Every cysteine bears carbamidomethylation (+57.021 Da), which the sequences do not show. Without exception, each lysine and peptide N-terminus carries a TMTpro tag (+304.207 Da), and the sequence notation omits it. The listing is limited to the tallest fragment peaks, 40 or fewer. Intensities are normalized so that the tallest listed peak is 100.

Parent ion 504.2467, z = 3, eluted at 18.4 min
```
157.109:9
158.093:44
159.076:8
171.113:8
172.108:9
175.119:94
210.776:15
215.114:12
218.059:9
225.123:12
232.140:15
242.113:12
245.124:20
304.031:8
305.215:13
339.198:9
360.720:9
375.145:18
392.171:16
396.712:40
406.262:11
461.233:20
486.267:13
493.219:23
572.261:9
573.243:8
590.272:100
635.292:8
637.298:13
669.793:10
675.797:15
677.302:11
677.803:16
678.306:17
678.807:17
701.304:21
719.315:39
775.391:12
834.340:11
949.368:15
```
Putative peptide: TRDDEPTCGR
Reliability: firm, 99%
Molecular formula: C53[13C]7H100N18[15N]2O23S; Precursor mass error: +1.1 ppm; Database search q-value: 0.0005
Fragment matches:
y1 175.119
y2 232.140
y3 392.171
y4 493.219
y5 590.272
y6 719.315
y7 834.340
y8 949.368
b1 406.262
b3 2+ 339.198
b4 2+ 396.712
b5 2+ 461.233
y1-H2O 157.109
y1-NH3 158.093
y2-NH3 215.114
y3-NH3 375.145
y5-H2O 572.261
y5-NH3 573.243
y6-H2O 701.304
b4-NH3 775.391
internal CG 218.059
whole tag 305.215

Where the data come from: Sample organism: Rattus norvegicus. The peptides come from proteins digested with trypsin. Acquisition details: instrument Q Exactive HF, fragmentation HCD.